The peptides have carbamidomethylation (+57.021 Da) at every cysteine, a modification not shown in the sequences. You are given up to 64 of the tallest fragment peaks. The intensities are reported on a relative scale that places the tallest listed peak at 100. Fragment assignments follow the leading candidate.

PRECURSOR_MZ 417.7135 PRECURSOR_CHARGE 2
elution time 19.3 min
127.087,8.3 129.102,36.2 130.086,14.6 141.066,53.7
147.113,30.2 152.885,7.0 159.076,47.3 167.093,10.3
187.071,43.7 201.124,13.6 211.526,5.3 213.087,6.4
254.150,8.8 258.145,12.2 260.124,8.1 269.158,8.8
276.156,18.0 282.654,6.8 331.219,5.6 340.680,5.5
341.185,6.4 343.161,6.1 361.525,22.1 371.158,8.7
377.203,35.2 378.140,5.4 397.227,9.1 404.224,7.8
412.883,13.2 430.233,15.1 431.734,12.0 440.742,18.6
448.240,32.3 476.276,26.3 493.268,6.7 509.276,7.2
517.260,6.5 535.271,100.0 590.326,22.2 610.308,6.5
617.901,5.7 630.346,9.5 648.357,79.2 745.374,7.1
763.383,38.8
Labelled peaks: y(1)-H2O (129.102), y(1)-NH3 (130.086), y(1) (147.113), a(2) (159.076), b(2) (187.071), internal LS (201.124), y(2)-H2O (258.145), internal SAT (260.124), y(2) (276.156), y(3) (377.203), y(4)-H2O (430.233), y(4) (448.240), y(5)-H2O (517.260), y(5) (535.271), y(6)-H2O (630.346), y(6) (648.357), y(7)-H2O (745.374), y(7) (763.383)
Candidate: ADLSATEK [99%]
Mods: none | Calculated mass: 833.4131 Da | Precursor mass error: -0.7 ppm | Share of listed intensity explained: 64% | Cleavages seen: 7 of 7 | Source protein: Structural maintenance of chromosomes protein (LOC113505843, A0A7E5WUG4) | Position in protein: 864-871

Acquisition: The sample was taken from Trichoplusia ni. Sample conditions: strain: High Five cells; material: purified recombinant human UBR4/KCMF1/CALM1 complex with copurified insect proteins; extract: HisTrap affinity and size-exclusion purification. Enzyme used for proteolysis: trypsin. The instrument in this experiment was Orbitrap Exploris 480; ions were fragmented by HCD.